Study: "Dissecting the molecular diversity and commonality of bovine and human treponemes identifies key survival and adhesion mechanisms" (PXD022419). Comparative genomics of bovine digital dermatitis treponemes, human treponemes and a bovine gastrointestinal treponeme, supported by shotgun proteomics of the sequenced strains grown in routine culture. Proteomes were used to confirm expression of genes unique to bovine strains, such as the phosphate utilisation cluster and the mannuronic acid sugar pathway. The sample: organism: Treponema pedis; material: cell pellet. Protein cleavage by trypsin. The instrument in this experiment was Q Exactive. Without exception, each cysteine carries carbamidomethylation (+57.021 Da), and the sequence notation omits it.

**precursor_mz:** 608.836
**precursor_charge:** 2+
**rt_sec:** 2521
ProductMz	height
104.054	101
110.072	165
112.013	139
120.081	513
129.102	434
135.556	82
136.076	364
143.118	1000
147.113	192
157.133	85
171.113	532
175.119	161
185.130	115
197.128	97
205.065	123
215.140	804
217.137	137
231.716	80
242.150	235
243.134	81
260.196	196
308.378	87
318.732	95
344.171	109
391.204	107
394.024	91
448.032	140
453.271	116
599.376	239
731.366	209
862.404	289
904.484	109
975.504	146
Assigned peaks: 147.113 y1 +K; 260.196 y2 +L; 599.376 y5 +PLE; 904.484 y8 +GM[Oxidation]T; 975.504 y9 +A; 171.113 b2 +AV; 242.150 b3 +A; 129.102 y1-H2O; 143.118 a2; 453.271 int PLEL; 104.054 imm(M)
Possible peptides:
#1 AVAAGM[Oxidation]TPLELK 99%
PTMs: oxidation on M6
Formula: C53H93N13O17S
Calculated monoisotopic mass: 1215.6533 Da
Share of listed intensity explained: 45%
Bond coverage: 6 of 11